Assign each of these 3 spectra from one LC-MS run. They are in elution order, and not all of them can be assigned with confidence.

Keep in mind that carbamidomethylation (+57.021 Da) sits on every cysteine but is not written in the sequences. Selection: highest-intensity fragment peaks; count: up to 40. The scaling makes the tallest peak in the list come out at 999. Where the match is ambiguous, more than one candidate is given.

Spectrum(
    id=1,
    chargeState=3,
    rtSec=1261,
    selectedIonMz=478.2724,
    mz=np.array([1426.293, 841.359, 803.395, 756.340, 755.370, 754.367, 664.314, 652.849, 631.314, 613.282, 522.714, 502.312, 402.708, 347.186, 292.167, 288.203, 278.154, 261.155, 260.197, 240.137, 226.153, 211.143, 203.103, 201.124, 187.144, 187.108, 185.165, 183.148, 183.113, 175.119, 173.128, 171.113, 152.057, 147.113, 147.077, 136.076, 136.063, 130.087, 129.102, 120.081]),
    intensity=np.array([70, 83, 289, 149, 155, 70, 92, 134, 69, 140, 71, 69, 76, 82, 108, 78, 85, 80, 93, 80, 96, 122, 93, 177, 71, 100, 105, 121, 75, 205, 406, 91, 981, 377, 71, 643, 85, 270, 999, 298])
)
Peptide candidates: unidentified

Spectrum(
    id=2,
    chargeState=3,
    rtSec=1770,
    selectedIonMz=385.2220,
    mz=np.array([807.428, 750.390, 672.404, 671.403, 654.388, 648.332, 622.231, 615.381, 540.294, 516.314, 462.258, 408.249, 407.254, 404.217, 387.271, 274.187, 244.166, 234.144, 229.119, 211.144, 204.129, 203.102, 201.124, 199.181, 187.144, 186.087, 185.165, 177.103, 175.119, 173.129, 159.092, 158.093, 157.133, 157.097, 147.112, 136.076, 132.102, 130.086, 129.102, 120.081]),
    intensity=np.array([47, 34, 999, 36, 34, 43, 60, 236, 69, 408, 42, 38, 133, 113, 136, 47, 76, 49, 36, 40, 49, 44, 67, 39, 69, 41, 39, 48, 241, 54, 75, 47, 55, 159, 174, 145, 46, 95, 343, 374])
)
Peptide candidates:
* RLHVWDLSK (strong)
Marked peaks: 147.112 (y1 +K), 234.144 (y2 +S), 462.258 (y4 +DL), 648.332 (y5 +W), 407.254 (b3 +RLH), 204.129 (b3^2+), 807.428 (b6 +VWD), 404.217 (b6^2+), 129.102 (y1-H2O), 130.086 (y1-NH3), 159.092 (imm(W))

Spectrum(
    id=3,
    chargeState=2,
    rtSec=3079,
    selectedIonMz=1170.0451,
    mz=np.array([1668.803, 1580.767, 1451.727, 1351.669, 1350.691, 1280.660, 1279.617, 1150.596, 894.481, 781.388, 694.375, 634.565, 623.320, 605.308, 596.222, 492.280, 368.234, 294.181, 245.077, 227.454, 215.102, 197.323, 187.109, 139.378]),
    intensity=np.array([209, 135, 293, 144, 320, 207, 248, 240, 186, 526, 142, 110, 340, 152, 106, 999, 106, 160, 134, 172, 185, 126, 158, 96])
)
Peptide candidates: no reliable match

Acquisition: Cysts and early stolons lysed, reduced/alkylated, proteolytically digested and cleaned up; label-free LC-MS/MS on an Orbitrap instrument; data processed in Proteome Discoverer. The sample: organism: Turritopsis sp; material: cyst; treatment: mechanical injury. Protease for the digest: trypsin. Run on LTQ Orbitrap, fragmented with HCD.